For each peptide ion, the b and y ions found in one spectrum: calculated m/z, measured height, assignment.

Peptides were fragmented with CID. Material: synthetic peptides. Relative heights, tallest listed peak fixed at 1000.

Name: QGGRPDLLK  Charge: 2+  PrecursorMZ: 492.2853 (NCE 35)
<pre>
147.113 <43> y1
260.197 <21> y2
373.281 <213> y3
399.210 <21> b4
399.745 <1000> y7 2+
419.233 <64> b8 2+
428.256 <21> y8 2+
488.308 <21> y4
496.263 <64> b5
585.361 <64> y5
611.290 <234> b6
724.374 <64> b7
798.483 <43> y7
837.458 <170> b8
855.505 <21> y8
</pre>

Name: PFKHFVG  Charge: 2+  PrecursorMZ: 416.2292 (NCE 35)
<pre>
175.108 <50> y2
245.128 <70> b2
322.176 <20> y3
329.179 <70> b5 2+
367.703 <30> y6 2+
373.223 <80> b3
378.713 <1000> b6 2+
459.235 <80> y4
510.282 <20> b4
587.330 <170> y5
657.351 <80> b5
734.398 <100> y6
</pre>

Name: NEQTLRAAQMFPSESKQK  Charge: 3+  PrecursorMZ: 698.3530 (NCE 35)
<pre>
244.093 <50> b2
245.653 <12> y4 2+
310.174 <12> y5 2+
353.690 <38> y6 2+
372.151 <50> b3
402.217 <188> y7 2+
403.266 <12> y3
407.214 <25> b7 2+
442.733 <62> b8 2+
473.199 <25> b4
475.751 <75> y8 2+
490.298 <62> y4
506.762 <188> b9 2+
541.271 <62> y9 2+
572.282 <325> b10 2+
586.283 <38> b5
605.300 <162> y10 2+
619.341 <150> y5
640.819 <88> y11 2+
645.817 <137> b11 2+
676.337 <387> y12 2+
706.373 <62> y6
737.859 <50> b13 2+
742.384 <50> b6
754.388 <88> y13 2+
802.380 <25> b14 2+
803.426 <1000> y7
810.930 <38> y14 2+
813.421 <38> b7
845.896 <25> b15 2+
861.454 <112> y15 2+
884.458 <112> b8
909.944 <62> b16 2+
925.483 <238> y16 2+
950.494 <175> y8
973.973 <62> b17 2+
1012.517 <112> b9
1081.535 <75> y9
1143.557 <150> b10
1209.593 <38> y10
1290.626 <88> b11
</pre>

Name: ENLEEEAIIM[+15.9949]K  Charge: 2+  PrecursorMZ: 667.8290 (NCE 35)
<pre>
244.093 <125> b2
294.148 <488> y2
296.180 <25> y5 2+
357.177 <88> b3
360.702 <25> y6 2+
407.232 <1000> y3
425.223 <62> y7 2+
486.219 <88> b4
489.744 <62> y8 2+
520.316 <612> y4
546.286 <400> y9 2+
591.353 <513> y5
603.308 <137> y10 2+
615.262 <137> b5
720.396 <550> y6
744.305 <112> b6
815.342 <175> b7
849.439 <825> y7
928.426 <225> b8
978.481 <562> y8
1041.510 <137> b9
1091.565 <200> y9
1188.545 <175> b10
</pre>

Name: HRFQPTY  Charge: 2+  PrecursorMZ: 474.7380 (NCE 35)
<pre>
182.081 <40> y1
283.129 <50> y2
285.151 <60> b4 2+
294.167 <110> b2
333.677 <130> b5 2+
380.182 <680> y3
384.201 <1000> b6 2+
441.236 <40> b3
569.294 <960> b4
655.309 <20> y5
666.347 <10> b5
767.395 <70> b6
811.410 <30> y6
</pre>

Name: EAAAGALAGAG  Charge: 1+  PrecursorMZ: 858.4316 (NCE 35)
<pre>
388.219 <10> y5
471.220 <40> b6
516.278 <20> y7
584.304 <160> b7
587.315 <40> y8
655.341 <350> b8
658.352 <30> y9
712.362 <290> b9
783.400 <1000> b10
</pre>

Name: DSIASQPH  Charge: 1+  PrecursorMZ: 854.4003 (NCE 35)
<pre>
253.130 <840> y2
316.150 <180> b3
381.188 <150> y3
387.187 <180> b4
468.220 <360> y4
474.219 <90> b5
539.257 <380> y5
602.278 <370> b6
652.341 <300> y6
699.331 <110> b7
739.373 <1000> y7
</pre>

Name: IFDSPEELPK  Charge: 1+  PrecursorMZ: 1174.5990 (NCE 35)
<pre>
357.250 <40> y3
376.187 <20> b3
463.219 <20> b4
486.292 <120> y4
560.271 <20> b5
615.335 <20> y5
689.314 <10> b6
712.388 <260> y6
799.420 <1000> y7
818.357 <380> b7
914.447 <170> y8
931.441 <820> b8
1028.494 <50> b9
1061.515 <30> y9
</pre>